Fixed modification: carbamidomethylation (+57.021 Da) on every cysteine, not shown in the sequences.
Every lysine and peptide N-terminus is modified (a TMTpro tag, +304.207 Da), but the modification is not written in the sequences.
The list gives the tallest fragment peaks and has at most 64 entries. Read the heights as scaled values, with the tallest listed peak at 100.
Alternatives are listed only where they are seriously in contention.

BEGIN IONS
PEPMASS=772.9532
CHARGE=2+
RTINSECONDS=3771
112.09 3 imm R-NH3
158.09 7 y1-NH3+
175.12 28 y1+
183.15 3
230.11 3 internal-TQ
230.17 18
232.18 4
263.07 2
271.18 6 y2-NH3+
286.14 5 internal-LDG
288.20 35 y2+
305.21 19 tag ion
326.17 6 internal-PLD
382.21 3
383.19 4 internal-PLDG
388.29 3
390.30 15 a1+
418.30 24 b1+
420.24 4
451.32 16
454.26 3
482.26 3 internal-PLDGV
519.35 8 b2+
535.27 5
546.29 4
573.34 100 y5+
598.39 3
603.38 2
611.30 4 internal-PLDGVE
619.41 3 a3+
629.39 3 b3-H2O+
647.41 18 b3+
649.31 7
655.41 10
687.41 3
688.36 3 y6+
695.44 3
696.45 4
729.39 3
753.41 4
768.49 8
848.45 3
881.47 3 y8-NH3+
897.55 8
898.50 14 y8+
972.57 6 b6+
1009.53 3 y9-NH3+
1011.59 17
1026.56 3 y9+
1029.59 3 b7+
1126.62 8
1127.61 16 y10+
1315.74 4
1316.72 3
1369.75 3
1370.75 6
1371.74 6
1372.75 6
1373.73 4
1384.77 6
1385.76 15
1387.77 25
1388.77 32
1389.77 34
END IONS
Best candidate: ITQPLDGVEIR (confident)
Molecular formula: C62[13C]7H118N16[15N]2O21; Monoisotopic mass: 1543.8894 Da; Mass error: +1.6 ppm; Cleavages seen: 8 of 10; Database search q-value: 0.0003
Likely also present: DDNPIGATLIGR, charge 2, m/z 773.43; its peaks: 535.27: b2+ | 649.31: b3+ | 687.41: y7+ | 897.55: y9+ | 1011.59: y10+ | 1126.62: y11+ | 1371.74: b11+

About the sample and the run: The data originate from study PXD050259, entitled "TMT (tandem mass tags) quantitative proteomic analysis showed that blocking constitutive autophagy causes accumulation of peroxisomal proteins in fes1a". Sample source (organism): Arabidopsis thaliana. Sample conditions: material: seedlings; medium: MS solid medium. Digestion of the proteins employed trypsin. Fragmentation: HCD; instrument: Q Exactive HF.